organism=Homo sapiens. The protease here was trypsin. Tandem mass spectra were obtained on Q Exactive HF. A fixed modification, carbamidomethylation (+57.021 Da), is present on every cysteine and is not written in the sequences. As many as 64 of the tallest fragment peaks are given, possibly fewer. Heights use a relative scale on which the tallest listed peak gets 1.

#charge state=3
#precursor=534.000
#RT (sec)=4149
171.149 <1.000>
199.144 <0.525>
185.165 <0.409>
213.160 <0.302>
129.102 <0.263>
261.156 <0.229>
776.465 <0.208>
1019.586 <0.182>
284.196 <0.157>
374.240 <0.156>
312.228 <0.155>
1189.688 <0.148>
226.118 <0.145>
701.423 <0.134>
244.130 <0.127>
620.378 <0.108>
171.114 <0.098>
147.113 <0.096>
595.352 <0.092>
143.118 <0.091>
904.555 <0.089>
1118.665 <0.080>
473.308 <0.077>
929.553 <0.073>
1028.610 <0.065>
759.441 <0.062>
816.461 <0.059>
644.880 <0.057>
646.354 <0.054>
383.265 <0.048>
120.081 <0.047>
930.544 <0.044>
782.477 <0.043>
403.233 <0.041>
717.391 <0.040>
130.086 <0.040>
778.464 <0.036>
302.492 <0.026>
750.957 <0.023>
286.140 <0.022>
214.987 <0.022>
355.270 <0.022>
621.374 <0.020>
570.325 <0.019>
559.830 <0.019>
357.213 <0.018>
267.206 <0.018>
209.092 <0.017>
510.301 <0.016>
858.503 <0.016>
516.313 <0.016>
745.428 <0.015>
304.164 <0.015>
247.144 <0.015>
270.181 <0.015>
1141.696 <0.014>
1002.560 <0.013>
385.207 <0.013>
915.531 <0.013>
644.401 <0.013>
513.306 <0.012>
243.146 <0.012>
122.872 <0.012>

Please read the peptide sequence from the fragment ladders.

The precursor is at m/z 534.000, its charge is 3+, and its neutral mass is 1598.978 Da.

y series, C-terminal end first, starting from the mass of water plus a proton (19.018):
y1 147.113: +128.095 = K
y2 261.156: +114.043 = N
y3 374.240: +113.084 = L/I
y4 473.308: +99.068 = V
y5 620.378: +147.070 = F
y(n) 776.465: +156.087 = possibly R, or G + V (order not shown)
y(n) 904.555: +128.090 = K
y(n) 1019.586: +115.031 = D
y(n) 1118.665: +99.079 = V
y(n) 1189.688: +71.023 = A
What remains between the final y ion and the whole peptide (MH+)? 410.30 = residues not identified by this step

b series, read from the N-terminus, beginning at a proton (1.007):
b2 199.144: +198.137 = maybe V + V
b3 312.228: +113.084 = L/I

Across the two ladders, b 312.228 to the complement of y 1189.688: 99.08 = V

Partial sequence: [198.137 Da]LVAVDK[156.087 Da]FVLNK. Each L may be isoleucine.

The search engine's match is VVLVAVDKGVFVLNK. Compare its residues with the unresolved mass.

198.137 Da is VV, whose residues add up to 198.137.
156.087 Da is GV, whose residues add up to 156.090.
Whole peptide: calculated 1598.976 Da, measured 1598.978.

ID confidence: firm
Marked peaks: 120.08 -> F immonium; 129.10 -> y1-H2O; 130.09 -> y1-NH3; 143.12 -> internal VA-CO; 147.11 -> y1; 171.11 -> internal VA; 171.15 -> a2; 185.17 -> internal VL-CO; 199.14 -> b2; 213.16 -> internal VL; 243.15 -> y2-H2O; 244.13 -> y2-NH3; 247.14 -> internal VF; 261.16 -> y2; 270.18 -> internal VAV; 284.20 -> internal LVA; 286.14 -> internal AVD; 304.16 -> internal GVF; 312.23 -> b3; 357.21 -> y3-NH3; 374.24 -> y3; 383.27 -> internal VLVA; 385.21 -> internal VAVD; 403.23 -> internal GVFV; 473.31 -> y4; 510.30 -> y9^2+; 559.83 -> y10^2+; 595.35 -> y11^2+; 620.38 -> y5; 644.88 -> y12^2+; 701.42 -> y13^2+; 750.96 -> y14^2+; 759.44 -> y7-NH3; 776.47 -> y7; 904.56 -> y8; 1002.56 -> y9-NH3; 1019.59 -> y9; 1118.67 -> y10; 1189.69 -> y11